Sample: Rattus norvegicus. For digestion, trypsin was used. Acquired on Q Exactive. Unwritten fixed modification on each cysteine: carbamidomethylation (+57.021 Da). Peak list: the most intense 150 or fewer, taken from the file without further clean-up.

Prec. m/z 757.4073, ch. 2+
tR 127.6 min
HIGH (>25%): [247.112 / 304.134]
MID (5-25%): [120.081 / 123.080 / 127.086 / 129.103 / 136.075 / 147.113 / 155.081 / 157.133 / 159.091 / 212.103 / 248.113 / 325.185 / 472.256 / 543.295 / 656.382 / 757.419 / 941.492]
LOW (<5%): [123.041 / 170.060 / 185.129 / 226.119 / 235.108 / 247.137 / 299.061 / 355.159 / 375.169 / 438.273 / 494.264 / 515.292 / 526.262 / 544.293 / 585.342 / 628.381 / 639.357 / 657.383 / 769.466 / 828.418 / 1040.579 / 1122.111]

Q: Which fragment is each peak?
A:
247.11 → y2
304.13 → y3
375.17 → y4
325.19 → b3
438.27 → b4
585.34 → b5
656.38 → b6
769.47 → b7
1040.58 → b10
639.36 → b6-17
628.38 → a6
127.09 → internal-GP-28
155.08 → internal-GP
157.13 → internal-AI-28
185.13 → internal-AI
212.10 → internal-PN
226.12 → internal-AGP
472.26 → internal-PNIF
543.30 → internal-PNIFA
120.08 → immonium F
248.11 → y2 13C
544.29 → internal-PNIFA 13C
657.38 → b6 13C

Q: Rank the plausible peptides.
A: IPNIFAIGDVVAGPM, 99%

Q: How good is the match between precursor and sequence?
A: The theoretical m/z is 757.4078, which gives an error of -0.7 ppm.

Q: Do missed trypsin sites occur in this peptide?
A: There are none.

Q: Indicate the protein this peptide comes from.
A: Dihydrolipoyl dehydrogenase, mitochondrial (Dld, Q6P6R2), residues 347 to 361.

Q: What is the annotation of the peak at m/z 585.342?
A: m/z: 585.342 | Ion: b5 | Description: the first 5 residues (IPNIF), charge 1+